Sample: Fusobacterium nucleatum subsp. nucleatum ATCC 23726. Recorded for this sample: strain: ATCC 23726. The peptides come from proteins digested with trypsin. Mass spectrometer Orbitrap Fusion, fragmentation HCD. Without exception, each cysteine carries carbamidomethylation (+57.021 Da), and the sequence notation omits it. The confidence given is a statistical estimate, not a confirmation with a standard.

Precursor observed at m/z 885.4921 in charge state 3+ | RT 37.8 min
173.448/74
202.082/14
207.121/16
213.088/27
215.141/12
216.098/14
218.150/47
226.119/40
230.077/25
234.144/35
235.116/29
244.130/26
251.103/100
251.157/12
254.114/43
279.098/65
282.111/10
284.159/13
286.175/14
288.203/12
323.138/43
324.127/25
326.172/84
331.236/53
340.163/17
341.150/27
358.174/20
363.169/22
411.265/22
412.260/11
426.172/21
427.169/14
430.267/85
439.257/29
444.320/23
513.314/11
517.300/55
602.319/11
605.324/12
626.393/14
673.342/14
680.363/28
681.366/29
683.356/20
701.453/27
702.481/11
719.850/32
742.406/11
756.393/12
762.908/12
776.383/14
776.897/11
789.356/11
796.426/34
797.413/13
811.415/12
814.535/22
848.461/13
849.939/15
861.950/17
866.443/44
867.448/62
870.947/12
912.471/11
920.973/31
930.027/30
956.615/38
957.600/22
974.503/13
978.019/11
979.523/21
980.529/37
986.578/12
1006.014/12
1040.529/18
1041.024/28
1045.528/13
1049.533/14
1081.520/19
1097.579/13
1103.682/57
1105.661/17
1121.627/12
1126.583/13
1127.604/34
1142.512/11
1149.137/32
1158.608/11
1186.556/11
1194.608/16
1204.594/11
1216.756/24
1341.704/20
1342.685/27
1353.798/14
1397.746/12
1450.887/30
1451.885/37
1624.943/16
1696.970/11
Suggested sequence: NDKPDLIYASSPHLFAALGSLILAK
Match probability: 99%
Mods: none | Chemical formula: C123H196N30O35 | Theoretical neutral mass: 2653.4479 Da | Error: +2.5 ppm | Matched intensity: 37% | Backbone bonds with an ion: 16 of 24 | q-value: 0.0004 | Protein match: Glycosyltransferase, group 1 family protein (HMPREF0397_1952, D5RFG7) | Organism: Fusobacterium nucleatum
Peak labels: 218.150 y2; 331.236 y3; 444.320 y4; 701.453 y7; 814.535 y8; 956.615 y10; 1103.682 y11; 1216.756 y12; 1450.887 y14; 1624.943 y16; 930.027 y18(2+); 986.578 y19(2+); 1149.137 y22(2+); 230.077 b2; 358.174 b3; 796.426 b7; 1204.594 b11; 719.850 b13(2+); 776.383 b14(2+); 849.939 b15(2+); 920.973 b17(2+); 1006.014 b19(2+); 1049.533 b20(2+); 340.163 b3-H2O; 341.150 b3-NH3; 1186.556 b11-H2O; 1040.529 b20-H2O(2+); 1041.024 b20-NH3(2+); 1097.579 b21-NH3(2+); 202.082 a2; 326.172 int PDL; 439.257 int PDLI; 602.319 int PDLIY; 1451.885 y14 13C
Probably mixed in: DYFSQFIWYSPVSK [z=2] - 234.144 y2; 279.098 b2; 430.267 y4; 517.300 y5; 680.363 y6; 866.443 y7; 979.523 y8